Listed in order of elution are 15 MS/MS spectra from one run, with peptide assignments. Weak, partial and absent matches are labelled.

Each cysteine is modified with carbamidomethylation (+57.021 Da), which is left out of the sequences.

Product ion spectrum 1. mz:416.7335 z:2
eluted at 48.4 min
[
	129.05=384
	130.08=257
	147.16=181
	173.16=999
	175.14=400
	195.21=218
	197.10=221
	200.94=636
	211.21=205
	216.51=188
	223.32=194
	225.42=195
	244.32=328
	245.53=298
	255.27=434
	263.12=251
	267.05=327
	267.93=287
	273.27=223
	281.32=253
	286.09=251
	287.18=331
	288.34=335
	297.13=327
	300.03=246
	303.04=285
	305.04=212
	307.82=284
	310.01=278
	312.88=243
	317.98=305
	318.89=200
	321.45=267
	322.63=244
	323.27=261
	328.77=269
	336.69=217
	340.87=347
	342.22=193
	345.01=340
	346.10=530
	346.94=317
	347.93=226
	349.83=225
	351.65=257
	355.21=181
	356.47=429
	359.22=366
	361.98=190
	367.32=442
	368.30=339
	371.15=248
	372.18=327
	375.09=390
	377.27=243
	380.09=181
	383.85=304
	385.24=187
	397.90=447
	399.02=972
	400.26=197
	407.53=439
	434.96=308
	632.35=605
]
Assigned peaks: y1 +R at 175.14, y2 +L at 288.34, y3 +S at 375.09, y5 +QE at 632.35, b2 +TV at 200.94, a2 at 173.16, p-H2O++ at 407.53
Putative peptide: TVQESLR (confidence 40%)

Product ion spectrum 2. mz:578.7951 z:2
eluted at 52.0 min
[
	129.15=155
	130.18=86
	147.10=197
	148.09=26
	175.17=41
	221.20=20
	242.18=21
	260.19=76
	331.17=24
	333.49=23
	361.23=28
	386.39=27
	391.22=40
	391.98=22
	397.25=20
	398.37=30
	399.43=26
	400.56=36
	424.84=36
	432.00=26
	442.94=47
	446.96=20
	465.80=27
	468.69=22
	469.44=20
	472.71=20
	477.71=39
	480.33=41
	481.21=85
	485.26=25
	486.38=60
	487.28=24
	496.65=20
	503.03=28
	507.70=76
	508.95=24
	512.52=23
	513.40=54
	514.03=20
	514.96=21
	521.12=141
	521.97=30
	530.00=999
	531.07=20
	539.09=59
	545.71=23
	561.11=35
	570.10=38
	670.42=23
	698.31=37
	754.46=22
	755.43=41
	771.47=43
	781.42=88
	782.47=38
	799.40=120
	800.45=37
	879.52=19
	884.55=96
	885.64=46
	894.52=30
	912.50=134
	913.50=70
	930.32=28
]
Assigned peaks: nothing assigned
Putative peptide: none found

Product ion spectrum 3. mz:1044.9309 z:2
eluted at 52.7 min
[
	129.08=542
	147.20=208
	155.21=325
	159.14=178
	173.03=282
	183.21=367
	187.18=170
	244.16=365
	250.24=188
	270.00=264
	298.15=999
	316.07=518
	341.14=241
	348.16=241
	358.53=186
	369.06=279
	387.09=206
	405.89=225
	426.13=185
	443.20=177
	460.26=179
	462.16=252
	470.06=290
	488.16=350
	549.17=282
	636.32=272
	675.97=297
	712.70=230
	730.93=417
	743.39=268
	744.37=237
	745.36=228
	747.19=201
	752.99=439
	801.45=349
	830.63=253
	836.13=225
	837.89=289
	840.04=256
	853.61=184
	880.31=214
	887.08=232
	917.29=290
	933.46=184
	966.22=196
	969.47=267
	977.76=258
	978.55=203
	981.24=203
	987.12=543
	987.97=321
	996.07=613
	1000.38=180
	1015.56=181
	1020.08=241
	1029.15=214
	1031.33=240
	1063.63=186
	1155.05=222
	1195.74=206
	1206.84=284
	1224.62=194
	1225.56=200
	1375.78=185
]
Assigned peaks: y1 +K at 147.20, y3 +SN at 348.16, y4 +N at 462.16, y5 +S at 549.17, y6 +S at 636.32, y13++ at 752.99, y14++ +P at 801.45, b3 +EAD at 316.07, b4 +A at 387.09, b5 +T at 488.16, y1-H2O at 129.08, b2-H2O at 183.21, b3-H2O at 298.15, b4-H2O at 369.06, b5-H2O at 470.06, a2 at 173.03, a5 at 460.26, p-H3PO4++ at 996.07
Putative peptide: EADATPDDDRS(ph)SISSNSNK (confidence 40%); alternatively EADATPDDDRSS(ph)ISSNSNK (confidence 35%); alternatively EADAT(ph)PDDDRSSISSNSNK (confidence 15%); alternatively EADATPDDDRSSIS(ph)SNSNK (confidence 10%)
Localization is not certain.

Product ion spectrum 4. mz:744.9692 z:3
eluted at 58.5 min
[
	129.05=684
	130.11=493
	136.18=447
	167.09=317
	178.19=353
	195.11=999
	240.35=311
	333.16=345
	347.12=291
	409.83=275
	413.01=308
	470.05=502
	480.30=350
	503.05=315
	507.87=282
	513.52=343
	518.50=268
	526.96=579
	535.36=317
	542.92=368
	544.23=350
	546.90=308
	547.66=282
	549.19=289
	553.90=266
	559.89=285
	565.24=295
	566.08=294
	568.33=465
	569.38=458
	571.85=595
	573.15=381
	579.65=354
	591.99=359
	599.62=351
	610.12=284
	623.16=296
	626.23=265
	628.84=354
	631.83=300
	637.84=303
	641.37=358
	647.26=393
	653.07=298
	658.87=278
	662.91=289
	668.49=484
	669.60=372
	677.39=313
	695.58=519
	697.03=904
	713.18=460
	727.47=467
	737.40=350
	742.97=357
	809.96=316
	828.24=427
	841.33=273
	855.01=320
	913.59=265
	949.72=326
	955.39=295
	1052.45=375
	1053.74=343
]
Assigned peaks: y3 +ASR at 333.16, y4 +H at 470.05, y6 +NE at 713.18, y7 +Q at 841.33, y8 +N at 955.39, y9 +P at 1052.45, y9++ at 526.96, b2 +GH at 195.11, b12++ at 697.03, b6-H3PO4 at 565.24, a2 or y3++ at 167.09, Y immonium at 136.18
Putative peptide: GHT(ph)SSISSYT(ph)PNQNEHASR (confidence 10%); alternatively GHT(ph)SSIS(ph)SYTPNQNEHASR (confidence 10%); alternatively GHTSS(ph)IS(ph)SYTPNQNEHASR (confidence 10%); alternatively GHTSS(ph)ISSYT(ph)PNQNEHASR (confidence 10%)
Localization is not certain.

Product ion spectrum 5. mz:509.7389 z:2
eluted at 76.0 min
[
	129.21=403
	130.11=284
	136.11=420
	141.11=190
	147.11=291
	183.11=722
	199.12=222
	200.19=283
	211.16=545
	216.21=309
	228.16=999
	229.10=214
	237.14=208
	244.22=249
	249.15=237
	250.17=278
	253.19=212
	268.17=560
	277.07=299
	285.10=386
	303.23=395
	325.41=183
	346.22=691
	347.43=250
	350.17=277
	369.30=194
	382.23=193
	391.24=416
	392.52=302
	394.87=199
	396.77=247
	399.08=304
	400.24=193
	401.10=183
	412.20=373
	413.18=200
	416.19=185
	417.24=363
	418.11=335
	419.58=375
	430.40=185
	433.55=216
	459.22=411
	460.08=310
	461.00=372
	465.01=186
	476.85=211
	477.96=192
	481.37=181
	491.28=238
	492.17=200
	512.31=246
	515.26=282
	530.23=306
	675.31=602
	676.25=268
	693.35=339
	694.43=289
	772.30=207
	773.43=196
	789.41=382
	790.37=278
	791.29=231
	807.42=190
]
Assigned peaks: y1 +K at 147.11, y4 +NSS(ph) at 515.26, b2 +LN at 228.16, b3 +Y at 391.24, y2-H3PO4 at 216.21, y3-H3PO4 at 303.23, y4-H3PO4 at 417.24, y5-H3PO4 at 530.23, y6-H3PO4 at 693.35, y7-H3PO4 at 807.42, b2-NH3 at 211.16, a2 at 200.19, p-H3PO4++ at 461.00, Y immonium at 136.11
Putative peptide: LNYLNSS(ph)K (confidence 75%); alternatively LNYLNS(ph)SK (confidence 20%)
Localization is not certain.

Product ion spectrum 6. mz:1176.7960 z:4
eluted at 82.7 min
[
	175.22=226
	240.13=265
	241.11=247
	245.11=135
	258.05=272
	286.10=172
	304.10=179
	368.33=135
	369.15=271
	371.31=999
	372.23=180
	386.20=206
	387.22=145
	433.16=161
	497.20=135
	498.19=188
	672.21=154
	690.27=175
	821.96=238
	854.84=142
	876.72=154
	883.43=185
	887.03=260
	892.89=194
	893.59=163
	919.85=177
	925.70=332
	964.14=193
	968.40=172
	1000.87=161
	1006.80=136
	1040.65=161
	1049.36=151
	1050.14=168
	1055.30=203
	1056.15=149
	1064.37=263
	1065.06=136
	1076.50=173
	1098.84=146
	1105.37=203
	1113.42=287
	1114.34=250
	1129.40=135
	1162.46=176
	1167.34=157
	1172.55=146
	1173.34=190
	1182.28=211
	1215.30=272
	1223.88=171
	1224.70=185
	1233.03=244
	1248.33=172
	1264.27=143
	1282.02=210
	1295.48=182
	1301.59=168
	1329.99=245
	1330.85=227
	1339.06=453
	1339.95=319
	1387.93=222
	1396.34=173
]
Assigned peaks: y1 +R at 175.22, y3 +PV at 371.31, y22++ at 1282.02, y24++ +PD at 1387.93, y24+++ at 925.70, b3 +TSD at 304.10, b4 +E at 433.16, b6 +QE at 690.27, y12-NH3 at 1301.59, b3-H2O at 286.10, b6-H2O at 672.21, y21-H3PO4++ or b20-H2O++ at 1182.28, y23++ or y34+++ at 1339.06, p-H2O++++ at 1172.55, y3 iso1 at 372.23
Putative peptide: TSDEQEQEQEQEQVQNPDTHVNNEHQQRPGPTTLLST(ph)PVR (confidence 35%); alternatively TSDEQEQEQEQEQVQNPDTHVNNEHQQRPGPT(ph)TLLSTPVR (confidence 25%); alternatively TSDEQEQEQEQEQVQNPDTHVNNEHQQRPGPTT(ph)LLSTPVR (confidence 15%); alternatively TSDEQEQEQEQEQVQNPDTHVNNEHQQRPGPTTLLS(ph)TPVR (confidence 15%)
Localization is not certain.

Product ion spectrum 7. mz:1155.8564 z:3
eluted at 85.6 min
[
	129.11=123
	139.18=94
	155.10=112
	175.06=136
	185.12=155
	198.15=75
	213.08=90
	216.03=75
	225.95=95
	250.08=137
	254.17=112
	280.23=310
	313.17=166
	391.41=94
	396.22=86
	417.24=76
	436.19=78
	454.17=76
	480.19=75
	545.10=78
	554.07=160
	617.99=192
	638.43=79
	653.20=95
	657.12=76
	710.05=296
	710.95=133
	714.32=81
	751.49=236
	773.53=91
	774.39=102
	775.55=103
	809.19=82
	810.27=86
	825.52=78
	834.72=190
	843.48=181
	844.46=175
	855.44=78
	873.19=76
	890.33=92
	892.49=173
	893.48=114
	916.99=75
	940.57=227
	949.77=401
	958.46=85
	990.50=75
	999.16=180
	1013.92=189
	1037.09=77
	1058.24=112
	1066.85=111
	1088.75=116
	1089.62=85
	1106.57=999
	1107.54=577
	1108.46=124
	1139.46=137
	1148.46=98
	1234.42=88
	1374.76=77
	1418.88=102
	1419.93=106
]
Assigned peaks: y1 +R at 175.06, y5 at 653.20, y9 at 1106.57, y10 +K at 1234.42, y10++ at 617.99, y12 +PS at 1418.88, y12++ at 710.05, y15++ +PST(ph) at 892.49, y16++ +D at 949.77, y20++ at 1148.46, b17++ at 890.33, y13-H3PO4++ at 751.49, y20-H2O++ at 1139.46, b3-H3PO4 at 280.23, b5-H3PO4 at 454.17, b10-H3PO4 at 958.46, b15-H2O++ at 775.55, y4 or y9++ at 554.07, y9 iso1 at 1107.54, y12 iso1 at 1419.93
Putative peptide: S(ph)LPSSSTTNTNSNVPDPST(ph)PSKPNLEVNHQR (confidence 25%); alternatively SLPS(ph)SSTTNTNSNVPDPST(ph)PSKPNLEVNHQR (confidence 20%); alternatively SLPSSS(ph)TTNTNSNVPDPST(ph)PSKPNLEVNHQR (confidence 15%); alternatively SLPSS(ph)STTNTNSNVPDPST(ph)PSKPNLEVNHQR (confidence 10%)
Localization is not certain.

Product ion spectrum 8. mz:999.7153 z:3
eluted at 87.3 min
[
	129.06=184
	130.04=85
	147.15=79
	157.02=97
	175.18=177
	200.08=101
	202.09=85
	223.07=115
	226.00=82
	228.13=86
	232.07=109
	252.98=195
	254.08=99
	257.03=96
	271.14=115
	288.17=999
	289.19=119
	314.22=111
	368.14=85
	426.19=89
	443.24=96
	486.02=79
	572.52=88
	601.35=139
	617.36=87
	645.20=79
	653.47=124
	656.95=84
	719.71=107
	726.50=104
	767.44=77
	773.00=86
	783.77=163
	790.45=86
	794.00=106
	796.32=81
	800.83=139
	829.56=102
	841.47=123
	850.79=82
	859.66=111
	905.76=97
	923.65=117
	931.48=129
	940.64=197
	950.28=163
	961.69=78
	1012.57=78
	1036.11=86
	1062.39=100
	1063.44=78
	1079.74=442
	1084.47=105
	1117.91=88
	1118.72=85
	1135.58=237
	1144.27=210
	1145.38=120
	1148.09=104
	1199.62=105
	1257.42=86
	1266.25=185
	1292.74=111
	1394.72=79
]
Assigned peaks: y1 +R at 175.18, y2 +I at 288.17, y5 +PTD at 601.35, y7++ +RK at 443.24, y11++ at 719.71, y12++ +E at 783.77, y13++ +D at 841.47, y19++ at 1257.42, y22+++ +SS(ph)D at 961.69, b2 +NS at 202.09, y1-H2O at 157.02, y15-H3PO4++ at 940.64, y17-H3PO4++ at 1079.74, y18-H3PO4++ at 1144.27, y20-H3PO4++ at 1266.25, b18-H3PO4+++ at 767.44, b3-H3PO4 or y2-NH3 at 271.14
Putative peptide: NSS(ph)DEEYDS(ph)EDEMEYERKPTDIR (confidence 85%); alternatively NS(ph)SDEEYDS(ph)EDEMEYERKPTDIR (confidence 10%)
Localization is not certain.

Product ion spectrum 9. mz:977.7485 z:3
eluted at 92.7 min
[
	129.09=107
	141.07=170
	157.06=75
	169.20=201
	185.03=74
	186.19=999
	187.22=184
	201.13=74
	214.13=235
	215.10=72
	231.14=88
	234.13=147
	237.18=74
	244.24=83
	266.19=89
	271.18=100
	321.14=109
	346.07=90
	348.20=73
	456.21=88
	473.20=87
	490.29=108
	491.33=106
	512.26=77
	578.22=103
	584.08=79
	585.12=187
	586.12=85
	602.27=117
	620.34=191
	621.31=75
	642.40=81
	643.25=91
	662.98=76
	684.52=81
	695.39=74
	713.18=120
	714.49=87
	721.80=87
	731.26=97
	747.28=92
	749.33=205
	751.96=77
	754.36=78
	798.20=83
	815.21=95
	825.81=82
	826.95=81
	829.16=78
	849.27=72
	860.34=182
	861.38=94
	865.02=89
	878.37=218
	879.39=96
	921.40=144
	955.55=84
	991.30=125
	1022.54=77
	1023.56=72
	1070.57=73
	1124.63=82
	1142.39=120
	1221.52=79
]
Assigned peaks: nothing assigned
Putative peptide: unassigned

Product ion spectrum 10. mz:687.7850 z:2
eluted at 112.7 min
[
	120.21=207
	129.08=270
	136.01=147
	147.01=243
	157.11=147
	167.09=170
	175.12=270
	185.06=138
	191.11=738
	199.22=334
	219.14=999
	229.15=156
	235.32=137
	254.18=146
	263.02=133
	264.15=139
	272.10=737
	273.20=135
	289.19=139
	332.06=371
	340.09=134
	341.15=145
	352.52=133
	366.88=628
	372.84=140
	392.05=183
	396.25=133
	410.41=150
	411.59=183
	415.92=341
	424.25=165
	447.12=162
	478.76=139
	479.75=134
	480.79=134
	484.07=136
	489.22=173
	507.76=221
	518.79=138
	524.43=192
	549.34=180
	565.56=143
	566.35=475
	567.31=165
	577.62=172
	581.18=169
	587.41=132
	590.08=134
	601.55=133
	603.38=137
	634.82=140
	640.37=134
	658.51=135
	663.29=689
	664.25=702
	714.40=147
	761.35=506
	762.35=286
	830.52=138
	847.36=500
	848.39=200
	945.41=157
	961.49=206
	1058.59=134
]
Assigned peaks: y1 +R at 175.12, y2 +P at 272.10, y5 +PQS(ph) at 664.25, y6 +P at 761.35, b2 +FA at 219.14, b4 +LD at 447.12, y1-H2O at 157.11, y2-H2O at 254.18, y3-H3PO4 at 341.15, y5-H3PO4 at 566.35, y6-H3PO4 at 663.29, y7-H3PO4++ at 415.92, y8-H3PO4 at 945.41, a2 at 191.11, y6 iso1 at 762.35
Putative peptide: FALDS(ph)PPQS(ph)PR (confidence 99%)

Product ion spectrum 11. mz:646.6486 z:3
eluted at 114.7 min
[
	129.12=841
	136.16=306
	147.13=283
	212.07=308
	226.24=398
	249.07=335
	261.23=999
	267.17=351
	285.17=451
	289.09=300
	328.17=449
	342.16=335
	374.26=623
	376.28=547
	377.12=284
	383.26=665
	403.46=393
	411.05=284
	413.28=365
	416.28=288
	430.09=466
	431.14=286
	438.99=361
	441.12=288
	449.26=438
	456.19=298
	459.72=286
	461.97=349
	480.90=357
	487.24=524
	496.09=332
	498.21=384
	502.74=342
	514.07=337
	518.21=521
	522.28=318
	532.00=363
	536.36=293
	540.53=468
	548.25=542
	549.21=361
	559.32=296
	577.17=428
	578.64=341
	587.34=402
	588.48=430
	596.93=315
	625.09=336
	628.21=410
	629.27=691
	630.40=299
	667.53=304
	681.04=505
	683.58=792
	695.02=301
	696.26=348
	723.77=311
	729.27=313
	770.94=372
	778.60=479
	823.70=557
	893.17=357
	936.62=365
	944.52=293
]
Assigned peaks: y1 +K at 147.13, y2 +N at 261.23, y3 +L at 374.26, y6 +PVI at 683.58, y9++ +LAS(ph) at 518.21, y14++ at 778.60, b3 +NS(ph)T at 383.26, b3-H3PO4 at 285.17, y4 or y13+++ at 487.24, b11++ or b12-H3PO4++ at 628.21
Putative peptide: NS(ph)TPLSSHLAS(ph)PVILNK (confidence 45%); alternatively NST(ph)PLSSHLAS(ph)PVILNK (confidence 40%)
Localization is not certain.

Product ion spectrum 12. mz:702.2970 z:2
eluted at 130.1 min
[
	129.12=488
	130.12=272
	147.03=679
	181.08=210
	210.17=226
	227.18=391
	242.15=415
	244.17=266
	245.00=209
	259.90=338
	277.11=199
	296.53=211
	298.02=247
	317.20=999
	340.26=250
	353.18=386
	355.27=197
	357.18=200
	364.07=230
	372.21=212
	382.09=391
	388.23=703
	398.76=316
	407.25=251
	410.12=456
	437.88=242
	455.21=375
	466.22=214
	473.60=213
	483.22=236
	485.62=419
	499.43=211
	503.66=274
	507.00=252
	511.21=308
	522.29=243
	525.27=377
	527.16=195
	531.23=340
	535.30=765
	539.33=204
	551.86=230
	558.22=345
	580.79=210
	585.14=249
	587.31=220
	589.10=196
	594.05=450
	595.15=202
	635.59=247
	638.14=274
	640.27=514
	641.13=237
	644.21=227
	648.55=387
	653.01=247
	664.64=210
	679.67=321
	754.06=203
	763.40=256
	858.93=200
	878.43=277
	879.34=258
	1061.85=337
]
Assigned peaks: nothing assigned
Putative peptide: unidentified

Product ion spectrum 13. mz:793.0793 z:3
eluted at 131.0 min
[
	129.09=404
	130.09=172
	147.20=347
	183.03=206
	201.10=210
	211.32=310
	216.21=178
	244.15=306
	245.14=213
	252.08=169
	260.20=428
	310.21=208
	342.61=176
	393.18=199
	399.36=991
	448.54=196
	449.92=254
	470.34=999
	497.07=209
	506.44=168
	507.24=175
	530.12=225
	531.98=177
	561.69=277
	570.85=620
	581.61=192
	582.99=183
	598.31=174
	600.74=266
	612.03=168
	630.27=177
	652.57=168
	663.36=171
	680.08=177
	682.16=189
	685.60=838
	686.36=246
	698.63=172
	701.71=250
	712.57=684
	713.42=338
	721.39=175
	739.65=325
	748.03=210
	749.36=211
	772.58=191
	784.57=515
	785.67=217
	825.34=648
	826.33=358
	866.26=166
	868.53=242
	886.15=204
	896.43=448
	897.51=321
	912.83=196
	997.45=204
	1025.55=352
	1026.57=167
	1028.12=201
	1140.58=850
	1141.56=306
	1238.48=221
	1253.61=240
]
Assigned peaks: y1 +K at 147.20, y2 +L at 260.20, y4 +PL at 470.34, y6 +SK at 685.60, y7 +V at 784.57, b4 at 530.12, b10 at 1238.48, y1-H2O at 129.09, b8-H3PO4 at 896.43, b9-H3PO4 at 1025.55, b10-H3PO4 at 1140.58, b11-H3PO4 at 1253.61, y10++ or b10-H3PO4++ at 570.85, y7 iso1 at 785.67, b8-H3PO4 iso1 at 897.51, b10-H3PO4 iso1 at 1141.56
Putative peptide: (ac)-SREDLS(ph)IAEDLNQVSKPLLK (confidence 70%); alternatively (ac)-S(ph)REDLSIAEDLNQVSKPLLK (confidence 25%)
Localization is not certain.

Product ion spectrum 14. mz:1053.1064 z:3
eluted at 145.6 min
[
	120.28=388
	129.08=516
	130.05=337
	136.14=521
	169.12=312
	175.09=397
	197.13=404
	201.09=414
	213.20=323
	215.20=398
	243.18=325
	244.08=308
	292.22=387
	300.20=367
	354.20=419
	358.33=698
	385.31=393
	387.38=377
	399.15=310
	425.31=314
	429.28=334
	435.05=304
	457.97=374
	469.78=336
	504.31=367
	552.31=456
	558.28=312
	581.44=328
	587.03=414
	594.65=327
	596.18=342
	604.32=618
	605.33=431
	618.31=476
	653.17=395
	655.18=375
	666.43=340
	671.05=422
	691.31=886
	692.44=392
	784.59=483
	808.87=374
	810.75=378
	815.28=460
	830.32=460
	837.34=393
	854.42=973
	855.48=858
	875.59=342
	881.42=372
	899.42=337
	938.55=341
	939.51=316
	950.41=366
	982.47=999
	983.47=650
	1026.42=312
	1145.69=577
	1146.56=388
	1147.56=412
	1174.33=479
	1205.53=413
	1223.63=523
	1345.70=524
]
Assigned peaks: nothing assigned
Putative peptide: unknown

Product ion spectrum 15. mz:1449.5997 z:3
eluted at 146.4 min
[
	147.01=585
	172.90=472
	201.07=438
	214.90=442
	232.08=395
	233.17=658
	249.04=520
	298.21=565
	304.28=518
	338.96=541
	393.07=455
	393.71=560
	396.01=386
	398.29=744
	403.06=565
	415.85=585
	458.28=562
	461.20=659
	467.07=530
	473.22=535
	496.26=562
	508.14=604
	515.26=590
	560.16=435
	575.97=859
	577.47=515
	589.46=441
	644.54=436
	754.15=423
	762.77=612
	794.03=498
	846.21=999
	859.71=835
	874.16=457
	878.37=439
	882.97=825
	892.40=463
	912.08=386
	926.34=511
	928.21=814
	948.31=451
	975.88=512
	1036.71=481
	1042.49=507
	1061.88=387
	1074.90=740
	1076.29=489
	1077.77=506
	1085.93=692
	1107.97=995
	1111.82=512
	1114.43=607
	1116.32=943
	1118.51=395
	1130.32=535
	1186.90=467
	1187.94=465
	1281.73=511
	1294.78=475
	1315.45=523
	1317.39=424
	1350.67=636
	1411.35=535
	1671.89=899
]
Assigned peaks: nothing assigned
Putative peptide: unknown

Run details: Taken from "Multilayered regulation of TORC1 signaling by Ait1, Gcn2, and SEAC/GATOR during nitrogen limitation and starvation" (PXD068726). The sample under study is from Saccharomyces cerevisiae. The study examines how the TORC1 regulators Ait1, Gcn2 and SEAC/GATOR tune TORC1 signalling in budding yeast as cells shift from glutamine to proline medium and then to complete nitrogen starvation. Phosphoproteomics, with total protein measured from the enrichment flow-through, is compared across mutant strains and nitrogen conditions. Enzyme: trypsin. Source instrument: Orbitrap Fusion Lumos. Fragments were measured at unit resolution, so match them within 0.5 m/z.